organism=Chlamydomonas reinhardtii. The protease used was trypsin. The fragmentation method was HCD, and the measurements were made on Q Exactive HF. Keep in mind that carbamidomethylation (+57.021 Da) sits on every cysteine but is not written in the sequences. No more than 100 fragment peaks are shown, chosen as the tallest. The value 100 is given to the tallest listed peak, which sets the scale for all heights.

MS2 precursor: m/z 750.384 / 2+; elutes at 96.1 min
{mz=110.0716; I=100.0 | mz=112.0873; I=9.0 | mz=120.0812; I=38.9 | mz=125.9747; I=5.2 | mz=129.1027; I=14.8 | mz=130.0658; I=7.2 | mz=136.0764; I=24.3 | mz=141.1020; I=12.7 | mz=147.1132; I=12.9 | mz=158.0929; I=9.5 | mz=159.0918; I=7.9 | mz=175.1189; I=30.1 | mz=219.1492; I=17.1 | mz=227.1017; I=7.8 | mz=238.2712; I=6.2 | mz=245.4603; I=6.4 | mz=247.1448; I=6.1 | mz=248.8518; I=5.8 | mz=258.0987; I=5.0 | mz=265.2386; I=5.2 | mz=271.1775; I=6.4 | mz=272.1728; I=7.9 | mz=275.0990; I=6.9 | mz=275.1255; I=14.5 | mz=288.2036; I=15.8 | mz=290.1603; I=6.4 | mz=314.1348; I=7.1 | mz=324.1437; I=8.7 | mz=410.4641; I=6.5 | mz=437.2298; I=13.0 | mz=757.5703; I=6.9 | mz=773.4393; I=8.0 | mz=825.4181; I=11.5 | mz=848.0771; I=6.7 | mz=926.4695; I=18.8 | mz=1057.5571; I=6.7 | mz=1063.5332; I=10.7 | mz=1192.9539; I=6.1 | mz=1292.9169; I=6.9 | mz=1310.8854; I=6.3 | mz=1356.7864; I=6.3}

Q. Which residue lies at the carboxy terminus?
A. Arginine, R.

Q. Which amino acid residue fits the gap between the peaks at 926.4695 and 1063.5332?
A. The gap comes to 137.0637. The residue that fits is histidine (H), residue mass 137.0589.

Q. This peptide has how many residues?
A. A total of 11 residues.

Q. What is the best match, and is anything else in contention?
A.
1. IWHHTFFNELR - 99%

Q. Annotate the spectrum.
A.
110.0716 imm H
120.0812 imm F
175.1189 y1
926.4695 y7
288.2036 y2
275.1255 HH internal
437.2298 b3
825.4181 y6
1063.5332 y8
158.0929 y1-17
112.0873 imm R-17
324.1437 WH internal
159.0918 imm W
272.1728 a2
271.1775 y2-17

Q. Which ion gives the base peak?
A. It is imm H at m/z 110.0716: the immonium ion of histidine.

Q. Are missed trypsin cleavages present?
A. Zero missed sites.